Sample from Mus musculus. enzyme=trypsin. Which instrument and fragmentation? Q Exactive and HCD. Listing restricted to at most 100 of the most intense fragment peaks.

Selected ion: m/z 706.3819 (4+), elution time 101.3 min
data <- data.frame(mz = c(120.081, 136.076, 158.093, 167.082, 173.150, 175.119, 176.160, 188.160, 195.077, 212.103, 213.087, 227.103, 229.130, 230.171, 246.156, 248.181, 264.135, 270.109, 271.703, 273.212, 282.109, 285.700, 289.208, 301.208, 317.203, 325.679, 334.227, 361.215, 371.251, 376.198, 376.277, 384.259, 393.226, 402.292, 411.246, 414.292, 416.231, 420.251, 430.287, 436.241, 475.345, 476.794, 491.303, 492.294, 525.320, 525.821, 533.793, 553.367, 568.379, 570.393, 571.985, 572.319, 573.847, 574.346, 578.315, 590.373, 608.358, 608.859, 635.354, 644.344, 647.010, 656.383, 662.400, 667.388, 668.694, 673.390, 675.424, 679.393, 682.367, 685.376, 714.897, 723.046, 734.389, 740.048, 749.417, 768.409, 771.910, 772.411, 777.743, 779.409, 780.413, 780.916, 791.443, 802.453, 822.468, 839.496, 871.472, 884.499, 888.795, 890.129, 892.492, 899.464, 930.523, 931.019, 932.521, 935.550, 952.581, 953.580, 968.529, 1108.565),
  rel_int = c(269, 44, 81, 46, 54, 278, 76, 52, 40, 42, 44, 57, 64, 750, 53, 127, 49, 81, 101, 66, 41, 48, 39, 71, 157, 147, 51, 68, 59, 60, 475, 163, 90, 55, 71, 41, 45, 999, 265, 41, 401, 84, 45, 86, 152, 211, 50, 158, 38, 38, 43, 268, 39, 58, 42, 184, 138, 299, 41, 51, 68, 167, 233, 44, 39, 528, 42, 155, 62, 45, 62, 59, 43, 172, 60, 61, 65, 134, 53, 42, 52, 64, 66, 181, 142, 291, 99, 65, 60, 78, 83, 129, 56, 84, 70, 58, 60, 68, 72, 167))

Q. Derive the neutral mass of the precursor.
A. 2821.498 Da [(m/z − 1.00728) × 4].

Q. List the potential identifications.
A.
1. (tmt)-SLPELDRDK(tmt)SDSETEGLVFAR, 99%

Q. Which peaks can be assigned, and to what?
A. y1 at 175.119 | y2 at 246.156 | y3 at 393.226 | y4 at 492.294 | y6 at 662.400 | y7 at 791.443 | y8 at 892.492 | y10 at 1108.565 | y15+++ at 647.010 | y17+++ at 723.046 | b1 at 317.203 | b2 at 430.287 | b4 at 656.383 | b6 at 884.499 | b8++ at 578.315 | b11+++ at 572.319 | b13+++ at 644.344 | b16+++ at 740.048 | b17+++ at 777.743 | y1-NH3 at 158.093 | y2-NH3 at 229.130 | y3-NH3 at 376.198 | a1 at 289.208 | a2 at 402.292 | Imm-F at 120.081 | cleaved tag at 230.171